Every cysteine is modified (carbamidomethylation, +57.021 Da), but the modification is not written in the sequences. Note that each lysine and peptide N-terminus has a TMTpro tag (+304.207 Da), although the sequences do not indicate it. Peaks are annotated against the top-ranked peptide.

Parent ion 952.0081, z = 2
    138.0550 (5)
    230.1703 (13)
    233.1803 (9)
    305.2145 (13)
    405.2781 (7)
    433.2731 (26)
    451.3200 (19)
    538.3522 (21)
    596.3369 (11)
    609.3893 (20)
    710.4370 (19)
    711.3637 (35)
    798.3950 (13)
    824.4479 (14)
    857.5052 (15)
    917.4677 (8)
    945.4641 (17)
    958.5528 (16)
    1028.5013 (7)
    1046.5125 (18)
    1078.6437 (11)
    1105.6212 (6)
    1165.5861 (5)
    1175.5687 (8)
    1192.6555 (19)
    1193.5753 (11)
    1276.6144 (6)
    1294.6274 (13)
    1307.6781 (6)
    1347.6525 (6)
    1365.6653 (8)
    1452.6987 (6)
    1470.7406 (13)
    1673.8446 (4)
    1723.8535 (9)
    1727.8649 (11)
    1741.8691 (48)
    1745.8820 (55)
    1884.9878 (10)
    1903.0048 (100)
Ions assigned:
- 451.3200: y1+ +K
- 538.3522: y2+ +S
- 609.3893: y3+ +A
- 710.4370: y4+ +T
- 857.5052: y5+ +F
- 958.5528: y6+ +T
- 1105.6212: y7+ +F
- 1192.6555: y8+ +S
- 1307.6781: y9+ +D
- 1470.7406: y10+ +Y
- 433.2731: b1+ +Q
- 596.3369: b2+ +Y
- 711.3637: b3+ +D
- 798.3950: b4+ +S
- 945.4641: b5+ +F
- 1046.5125: b6+ +T
- 1193.5753: b7+ +F
- 1294.6274: b8+ +T
- 1365.6653: b9+ +A
- 1452.6987: b10+ +S
- 1028.5013: b6-H2O+
- 1175.5687: b7-H2O+
- 1276.6144: b8-H2O+
- 1347.6525: b9-H2O+
- 405.2781: a1+
- 917.4677: a5+
- 1165.5861: a7+
- 1903.0048: prec+
- 305.2145: intact tag
ID: QYDSFTFTASK (99%)
Molecular formula: C75[13C]14H133N15[15N]4O26; Mass error: -0.2 ppm; Explained intensity: 72%; Cleavages seen: 10 of 10; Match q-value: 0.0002

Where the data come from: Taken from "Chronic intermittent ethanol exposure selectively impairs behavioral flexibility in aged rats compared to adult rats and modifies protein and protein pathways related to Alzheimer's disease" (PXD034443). The sample analysed here came from Rattus norvegicus. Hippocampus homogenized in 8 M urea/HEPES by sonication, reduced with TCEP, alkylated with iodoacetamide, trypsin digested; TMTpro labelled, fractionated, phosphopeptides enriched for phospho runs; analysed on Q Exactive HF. The sample: material: hippocampus; time: aged (70 weeks old at start); tmt mix: ethanol gavage and water gavage rats; fraction: 7. Cleavage enzyme: trypsin. Instrument of acquisition: Q Exactive HF.